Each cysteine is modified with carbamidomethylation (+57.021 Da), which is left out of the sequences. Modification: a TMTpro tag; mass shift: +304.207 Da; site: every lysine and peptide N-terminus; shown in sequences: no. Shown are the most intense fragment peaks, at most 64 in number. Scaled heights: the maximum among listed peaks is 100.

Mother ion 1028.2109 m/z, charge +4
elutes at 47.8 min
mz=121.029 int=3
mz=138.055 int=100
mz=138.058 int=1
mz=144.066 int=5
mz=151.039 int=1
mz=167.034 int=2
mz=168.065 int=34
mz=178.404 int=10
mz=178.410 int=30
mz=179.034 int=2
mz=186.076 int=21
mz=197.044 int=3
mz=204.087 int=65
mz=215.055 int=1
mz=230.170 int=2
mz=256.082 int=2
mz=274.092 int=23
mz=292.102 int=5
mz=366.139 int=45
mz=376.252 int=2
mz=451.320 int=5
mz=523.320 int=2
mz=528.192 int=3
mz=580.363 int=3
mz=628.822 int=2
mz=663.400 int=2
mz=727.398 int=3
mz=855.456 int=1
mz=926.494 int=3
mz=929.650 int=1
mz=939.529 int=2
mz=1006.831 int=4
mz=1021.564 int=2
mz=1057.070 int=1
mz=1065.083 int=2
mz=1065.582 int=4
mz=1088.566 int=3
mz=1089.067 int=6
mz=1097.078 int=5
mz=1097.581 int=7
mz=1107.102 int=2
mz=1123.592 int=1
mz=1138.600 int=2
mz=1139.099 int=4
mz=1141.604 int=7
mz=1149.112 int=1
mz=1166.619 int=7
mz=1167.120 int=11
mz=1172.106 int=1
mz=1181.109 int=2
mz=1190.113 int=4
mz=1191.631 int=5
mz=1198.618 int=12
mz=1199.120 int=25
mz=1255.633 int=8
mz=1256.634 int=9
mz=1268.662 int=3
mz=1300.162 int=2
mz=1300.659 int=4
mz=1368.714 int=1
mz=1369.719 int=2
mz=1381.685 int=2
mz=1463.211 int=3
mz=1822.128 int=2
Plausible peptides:
1) AFNSTLPTMAQM[+15.9949]EK, glycosylated (about 1915 Da of glycan, composition uncertain), taking the precursor as the M+2 isotope peak [0.90]
Measured neutral mass: 4108.814 Da
Annotation:
138.055 → ox HexNAc fragment
204.087 → ox HexNAc
366.139 → ox HexHexNAc
168.065 → ox HexNAc-2H2O
1199.120 → Y1 2+ 13C
186.076 → ox HexNAc-H2O
1198.618 → Y1 2+
1256.634 → y8 13C
1255.633 → y8
1097.581 → Y0 2+ 13C
144.066 → ox HexNAc fragment
451.320 → y1
1097.078 → Y0 2+
1191.631 → y8-CH4SO
1300.659 → Y2 2+ 13C
528.192 → ox Hex2HexNAc
580.363 → y2
926.494 → y5
727.398 → y3
376.252 → b1
1300.162 → Y2 2+
1369.719 → y9 13C
663.400 → y3-CH4SO
523.320 → b2
855.456 → y4
1368.714 → y9

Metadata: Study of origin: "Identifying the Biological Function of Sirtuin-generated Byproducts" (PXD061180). This one is from Homo sapiens. Experimental condition: strain: HCT116; material: cell lysate; extract: soluble fraction after 48-58 °C heat gradient; multiplexed treatments: water control, O-acetyl-ADP-ribose, ADP-ribose, nicotinamide, NAD, AMP (1 mM each). Digestion protease: trypsin. MS2 spectra: HCD, acquired on Orbitrap Fusion Lumos.